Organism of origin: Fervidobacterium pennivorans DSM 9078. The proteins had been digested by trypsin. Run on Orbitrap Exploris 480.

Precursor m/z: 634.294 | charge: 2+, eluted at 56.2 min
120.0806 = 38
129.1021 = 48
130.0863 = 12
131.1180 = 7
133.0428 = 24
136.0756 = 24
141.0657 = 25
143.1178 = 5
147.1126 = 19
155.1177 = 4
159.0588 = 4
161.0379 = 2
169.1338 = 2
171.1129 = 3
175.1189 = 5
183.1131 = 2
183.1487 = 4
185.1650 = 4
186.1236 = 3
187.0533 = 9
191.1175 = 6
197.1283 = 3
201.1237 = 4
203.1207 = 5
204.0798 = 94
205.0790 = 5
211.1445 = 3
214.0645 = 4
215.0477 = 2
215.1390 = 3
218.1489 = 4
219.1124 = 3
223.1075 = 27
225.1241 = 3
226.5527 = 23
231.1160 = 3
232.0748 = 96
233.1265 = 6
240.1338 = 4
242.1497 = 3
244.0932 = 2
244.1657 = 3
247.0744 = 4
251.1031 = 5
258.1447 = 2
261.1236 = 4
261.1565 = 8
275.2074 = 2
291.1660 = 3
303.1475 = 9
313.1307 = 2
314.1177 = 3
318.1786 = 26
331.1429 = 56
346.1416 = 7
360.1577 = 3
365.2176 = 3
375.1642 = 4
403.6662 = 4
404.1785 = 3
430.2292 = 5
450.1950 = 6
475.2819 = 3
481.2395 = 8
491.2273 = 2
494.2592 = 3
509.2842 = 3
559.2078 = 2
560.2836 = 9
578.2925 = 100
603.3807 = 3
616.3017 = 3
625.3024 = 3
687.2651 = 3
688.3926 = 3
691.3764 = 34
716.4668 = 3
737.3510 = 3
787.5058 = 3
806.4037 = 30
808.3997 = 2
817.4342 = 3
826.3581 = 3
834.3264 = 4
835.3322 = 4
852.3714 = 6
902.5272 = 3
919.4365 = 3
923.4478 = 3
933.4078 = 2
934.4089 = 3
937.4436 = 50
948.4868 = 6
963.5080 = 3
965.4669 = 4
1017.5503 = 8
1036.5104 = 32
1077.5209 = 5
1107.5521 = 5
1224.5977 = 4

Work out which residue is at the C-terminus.
Lysine, i.e. K.

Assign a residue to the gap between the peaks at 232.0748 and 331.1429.
Between the peaks lies a gap of 99.0681, matching valine (V), for which the residue mass is 99.0684.

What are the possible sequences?
C[Carbamidomethyl]AVMN[Deamidated]LPYGGGK (confidence 99%)

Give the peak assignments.
m/z 129.1021: y1-H2O
m/z 130.0863: y1-NH3
m/z 133.0428: a1
m/z 136.0756: imm. Y
m/z 143.1178: int. AV-CO
m/z 147.1126: y1
m/z 171.1129: int. AV
m/z 183.1487: int. LP-CO
m/z 186.1236: y2-H2O
m/z 203.1207: int. VM-CO
m/z 204.0798: a2
m/z 211.1445: int. LP
m/z 214.0645: b2-H2O
m/z 231.1160: int. VM
m/z 232.0748: b2
m/z 233.1265: int. PY-CO
m/z 247.0744: int. MN[Deamidated]
m/z 261.1236: int. PY
m/z 261.1565: y3
m/z 303.1475: a3
m/z 313.1307: b3-H2O
m/z 318.1786: y4
m/z 331.1429: b3
m/z 346.1416: int. VMN[Deamidated]
m/z 360.1577: int. MN[Deamidated]L
m/z 375.1642: int. PYGG
m/z 481.2395: y5
m/z 578.2925: y6
m/z 691.3764: y7
m/z 806.4037: y8
m/z 937.4436: y9
m/z 1036.5104: y10
m/z 1107.5521: y11